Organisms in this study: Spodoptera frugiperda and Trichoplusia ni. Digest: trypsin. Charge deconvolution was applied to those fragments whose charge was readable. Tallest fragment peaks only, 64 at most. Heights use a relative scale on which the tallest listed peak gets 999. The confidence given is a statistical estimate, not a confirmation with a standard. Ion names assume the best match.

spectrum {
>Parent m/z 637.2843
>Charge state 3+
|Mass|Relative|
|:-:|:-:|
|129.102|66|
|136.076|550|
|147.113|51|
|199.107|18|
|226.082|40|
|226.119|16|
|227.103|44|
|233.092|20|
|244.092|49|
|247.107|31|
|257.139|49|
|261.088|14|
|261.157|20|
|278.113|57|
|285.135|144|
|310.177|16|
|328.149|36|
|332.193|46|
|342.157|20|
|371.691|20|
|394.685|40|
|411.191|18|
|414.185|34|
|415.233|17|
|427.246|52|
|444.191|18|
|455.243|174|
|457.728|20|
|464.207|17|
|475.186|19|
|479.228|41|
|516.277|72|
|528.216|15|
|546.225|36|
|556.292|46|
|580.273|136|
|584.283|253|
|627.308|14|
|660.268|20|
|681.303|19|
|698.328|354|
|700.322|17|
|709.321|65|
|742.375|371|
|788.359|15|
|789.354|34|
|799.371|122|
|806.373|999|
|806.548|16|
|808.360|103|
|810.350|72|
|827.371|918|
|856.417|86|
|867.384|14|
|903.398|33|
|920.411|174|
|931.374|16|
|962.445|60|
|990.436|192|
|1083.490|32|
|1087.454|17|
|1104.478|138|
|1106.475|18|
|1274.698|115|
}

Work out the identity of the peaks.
{"y1": 147.113, "y2": 261.157, "y3": 332.193, "y4": 479.228, "y5": 580.273, "y6": 709.321, "y7": 806.373, "y8": 920.411, "y9": 1083.490, "b2": 285.135, "b3": 342.157, "b4": 455.243, "b5": 584.283, "b6": 698.328, "b7": 827.371, "b7²⁺": 414.185, "b8": 990.436, "b9": 1104.478, "y1-H2O": 129.102, "y4-CH4SO": 415.233, "y5-CH4SO": 516.277, "y7-CH4SO": 742.375, "y7-H2O": 788.359, "y7-NH3": 789.354, "y7-H2O²⁺": 394.685, "y8-CH4SO": 856.417, "y8-NH3": 903.398, "b6-NH3": 681.303, "b7-NH3": 810.350, "b9-NH3": 1087.454, "a2": 257.139, "a4": 427.246, "a5": 556.292, "a7": 799.371, "a8": 962.445, "int PE-CO": 199.107, "int EN-H2O": 226.082, "int PE": 227.103, "int EN": 244.092, "int YN": 278.113, "int PET": 328.149, "int PETM[+15.9949]": 475.186, "int PETM[+15.9949]A": 546.225, "int PETM[+15.9949]AN": 660.268, "imm. Y": 136.076}

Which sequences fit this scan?
HFGLENEYNPETM[+15.9949]ANK
ID confidence: 0.99
Close rivals: none

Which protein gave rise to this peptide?
Prostamide/prostaglandin F synthase (LOC118276631, A0A9R0DFA3, Spodoptera frugiperda), residues 177 to 192; number of other genes with the same peptide: 2.